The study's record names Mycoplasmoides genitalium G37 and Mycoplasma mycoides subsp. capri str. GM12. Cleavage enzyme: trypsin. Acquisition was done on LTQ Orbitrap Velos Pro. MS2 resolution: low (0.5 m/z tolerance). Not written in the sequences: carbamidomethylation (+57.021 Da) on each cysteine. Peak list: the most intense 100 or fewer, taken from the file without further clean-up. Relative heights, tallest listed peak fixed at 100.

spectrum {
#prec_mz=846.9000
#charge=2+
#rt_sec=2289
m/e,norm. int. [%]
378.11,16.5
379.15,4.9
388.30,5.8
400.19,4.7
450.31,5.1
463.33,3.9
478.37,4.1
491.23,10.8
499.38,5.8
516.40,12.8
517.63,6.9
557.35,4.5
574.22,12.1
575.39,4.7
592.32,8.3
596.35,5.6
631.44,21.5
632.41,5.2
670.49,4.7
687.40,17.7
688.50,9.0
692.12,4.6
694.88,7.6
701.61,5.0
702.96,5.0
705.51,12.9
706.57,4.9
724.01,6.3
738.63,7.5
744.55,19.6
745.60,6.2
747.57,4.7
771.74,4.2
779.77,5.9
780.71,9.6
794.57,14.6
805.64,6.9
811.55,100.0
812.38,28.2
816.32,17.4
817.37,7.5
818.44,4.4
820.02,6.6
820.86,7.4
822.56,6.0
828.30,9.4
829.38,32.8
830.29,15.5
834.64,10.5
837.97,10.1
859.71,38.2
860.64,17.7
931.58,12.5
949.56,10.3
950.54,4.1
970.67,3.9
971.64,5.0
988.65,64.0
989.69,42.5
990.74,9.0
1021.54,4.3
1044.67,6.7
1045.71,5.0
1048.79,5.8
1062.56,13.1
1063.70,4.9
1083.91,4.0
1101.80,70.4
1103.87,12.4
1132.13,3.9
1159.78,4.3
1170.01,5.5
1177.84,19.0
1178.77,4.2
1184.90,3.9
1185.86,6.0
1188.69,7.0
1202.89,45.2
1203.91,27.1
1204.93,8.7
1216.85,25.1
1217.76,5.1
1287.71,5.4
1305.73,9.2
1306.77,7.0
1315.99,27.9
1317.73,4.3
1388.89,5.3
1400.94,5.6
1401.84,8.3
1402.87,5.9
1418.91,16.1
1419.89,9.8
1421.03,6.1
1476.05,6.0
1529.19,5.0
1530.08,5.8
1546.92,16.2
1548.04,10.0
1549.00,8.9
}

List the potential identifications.
CGCLTLEDLDQIQK, very high, 99%

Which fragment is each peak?
378.11 -> b3 | 379.15 -> b3 isotope | 388.30 -> y3 | 463.33 -> a4 | 491.23 -> b4 | 516.40 -> y4 | 574.22 -> b5-H2O | 575.39 -> b5-H2O isotope | 592.32 -> b5 | 631.44 -> y5 | 632.41 -> y5 isotope | 687.40 -> b6-H2O | 688.50 -> b6-H2O isotope | 705.51 -> b6 | 706.57 -> b6 isotope | 738.63 -> y12 2+ | 744.55 -> y6 | 745.60 -> y6 isotope | 834.64 -> b7 | 837.97 -> p-H2O 2+ | 859.71 -> y7 | 860.64 -> y7 isotope | 931.58 -> b8-H2O | 949.56 -> b8 | 950.54 -> b8 isotope | 970.67 -> y8-H2O | 971.64 -> y8-NH3 | 988.65 -> y8 | 989.69 -> y8 isotope | 1044.67 -> b9-H2O | 1045.71 -> b9-H2O isotope | 1062.56 -> b9 | 1063.70 -> b9 isotope | 1083.91 -> y9-H2O | 1101.80 -> y9 | 1159.78 -> b10-H2O | 1177.84 -> b10 | 1178.77 -> b10 isotope | 1184.90 -> y10-H2O | 1185.86 -> y10-NH3 | 1202.89 -> y10 | 1203.91 -> y10 isotope | 1287.71 -> b11-H2O | 1305.73 -> b11 | 1306.77 -> b11 isotope | 1315.99 -> y11 | 1400.94 -> b12-H2O | 1401.84 -> b12-NH3 | 1402.87 -> b12-NH3 isotope | 1418.91 -> b12 | 1419.89 -> b12 isotope | 1476.05 -> y12 | 1546.92 -> b13 | 1548.04 -> b13 isotope

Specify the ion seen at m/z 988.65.
m/z 988.65 is identified as y8, representing the last 8 residues (EDLDQIQK), charge 1+.

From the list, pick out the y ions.
y3, y4, y5, y6, y7, y8, y9, y10, y11 and y12.

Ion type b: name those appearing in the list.
b3, b4, b5, b6, b7, b8, b9, b10, b11, b12 and b13.